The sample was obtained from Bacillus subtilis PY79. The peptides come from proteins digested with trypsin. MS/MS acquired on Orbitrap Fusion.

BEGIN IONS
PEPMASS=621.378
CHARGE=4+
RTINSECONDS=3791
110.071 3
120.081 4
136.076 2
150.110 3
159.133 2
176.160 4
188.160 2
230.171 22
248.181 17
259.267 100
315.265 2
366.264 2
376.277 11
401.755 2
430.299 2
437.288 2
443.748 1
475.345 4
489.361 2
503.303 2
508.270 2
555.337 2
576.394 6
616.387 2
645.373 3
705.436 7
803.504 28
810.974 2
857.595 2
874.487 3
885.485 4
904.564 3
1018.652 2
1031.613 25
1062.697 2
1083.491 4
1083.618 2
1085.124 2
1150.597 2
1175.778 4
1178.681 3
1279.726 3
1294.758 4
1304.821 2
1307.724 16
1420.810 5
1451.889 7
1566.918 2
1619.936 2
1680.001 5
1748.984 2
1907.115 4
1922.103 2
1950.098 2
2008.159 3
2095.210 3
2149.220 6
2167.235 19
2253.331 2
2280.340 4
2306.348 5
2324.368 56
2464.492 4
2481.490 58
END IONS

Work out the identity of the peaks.
y1: 376.277
y2: 475.345
y3: 576.394
y4: 705.436
y5: 1062.697
y6: 1175.778
y7: 1304.821
y8: 1451.889
y9: 1566.918
y10: 1680.001
b3: 803.504
b5: 1031.613
b6: 1178.681
b7: 1307.724
b8: 1420.810
b10: 1907.115
b11: 2008.159
a7: 1279.726
immonium F: 120.081
tag ion: 230.171

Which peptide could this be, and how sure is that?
{"(tmt)-K(tmt)TDIDFELK(tmt)ETVK(tmt)": 0.99}

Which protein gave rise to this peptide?
Transcription termination/antitermination protein NusG (nusG, Q06795), residues 119 to 131.

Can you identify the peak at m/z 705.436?
m/z 705.436 is assigned as y4, that is, the last 4 residues (ETVK), charge 1+.

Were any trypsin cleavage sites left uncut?
2 in total, after K1 and K9.

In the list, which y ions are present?
y1, y2, y3, y4, y5, y6, y7, y8, y9 and y10.